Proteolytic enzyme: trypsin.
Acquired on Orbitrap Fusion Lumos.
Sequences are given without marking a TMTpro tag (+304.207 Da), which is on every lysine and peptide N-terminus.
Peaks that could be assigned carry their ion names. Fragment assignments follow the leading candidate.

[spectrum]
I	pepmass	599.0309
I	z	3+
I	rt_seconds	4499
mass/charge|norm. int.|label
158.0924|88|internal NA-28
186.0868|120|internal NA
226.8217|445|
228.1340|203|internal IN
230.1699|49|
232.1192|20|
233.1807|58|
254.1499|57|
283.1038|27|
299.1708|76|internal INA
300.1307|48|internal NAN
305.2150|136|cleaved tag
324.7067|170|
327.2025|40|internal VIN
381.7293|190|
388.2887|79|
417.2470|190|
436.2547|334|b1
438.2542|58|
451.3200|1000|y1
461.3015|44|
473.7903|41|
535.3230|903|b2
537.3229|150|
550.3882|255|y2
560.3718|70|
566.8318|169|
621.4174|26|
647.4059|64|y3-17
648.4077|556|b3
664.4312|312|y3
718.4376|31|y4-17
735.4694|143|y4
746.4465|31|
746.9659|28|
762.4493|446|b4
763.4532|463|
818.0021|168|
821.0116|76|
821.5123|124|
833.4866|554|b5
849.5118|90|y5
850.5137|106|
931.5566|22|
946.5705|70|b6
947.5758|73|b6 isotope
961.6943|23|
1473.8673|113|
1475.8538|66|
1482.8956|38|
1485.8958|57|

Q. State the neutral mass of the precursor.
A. 1794.071 Da, obtained as 3 × (m/z − 1.00728).

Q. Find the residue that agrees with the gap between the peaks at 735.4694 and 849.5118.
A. Taking the difference yields 114.0424, in agreement with asparagine (N), residue mass 114.0429.

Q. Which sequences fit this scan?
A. MVINALNANVK (prob. 0.99)

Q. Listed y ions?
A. y1, y2, y3, y4 and y5.

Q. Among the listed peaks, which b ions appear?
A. b1, b2, b3, b4, b5 and b6.

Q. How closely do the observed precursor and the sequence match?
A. Calculated m/z 599.0300 implies an error of +1.4 ppm.